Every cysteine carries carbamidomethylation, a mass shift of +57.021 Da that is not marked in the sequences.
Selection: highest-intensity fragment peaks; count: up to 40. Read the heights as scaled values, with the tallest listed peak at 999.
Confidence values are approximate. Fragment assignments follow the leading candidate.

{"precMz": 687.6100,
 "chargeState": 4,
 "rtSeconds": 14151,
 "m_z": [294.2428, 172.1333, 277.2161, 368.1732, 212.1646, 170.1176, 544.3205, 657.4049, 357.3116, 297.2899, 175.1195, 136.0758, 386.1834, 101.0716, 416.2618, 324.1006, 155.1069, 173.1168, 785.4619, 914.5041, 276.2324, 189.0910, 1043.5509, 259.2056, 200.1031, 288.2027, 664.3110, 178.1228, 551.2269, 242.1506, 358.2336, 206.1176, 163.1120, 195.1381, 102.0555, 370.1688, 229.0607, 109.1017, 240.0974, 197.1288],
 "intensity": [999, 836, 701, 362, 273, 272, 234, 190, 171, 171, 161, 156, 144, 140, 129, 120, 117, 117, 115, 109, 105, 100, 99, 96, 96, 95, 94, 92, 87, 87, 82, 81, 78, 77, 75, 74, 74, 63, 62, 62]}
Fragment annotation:
101.0716,immonium Q
102.0555,immonium E
136.0758,immonium Y
175.1195,y1
288.2027,y2
324.1006,b2
416.2618,y3
544.3205,y4
551.2269,b4
657.4049,y5
664.3110,b5
785.4619,y6
914.5041,y7
1043.5509,y8
Putative peptide: YCVQLSQIQAQISALEEQLQQIR isolated at M+1 (0.85)
Modified residues: only the fixed ones; Intensity explained: 25%; Species: Homo sapiens; Residues whose order the peaks leave open: Y1-C2, V3-Q4, S6-L15

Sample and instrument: Sample species: Homo sapiens. Sample conditions: material: peripheral blood mononuclear cells; treatment: inflammatory stimulation plus dexamethasone; extract: cytoplasmic proteins. Protein cleavage by trypsin. The experiment used HCD for fragmentation.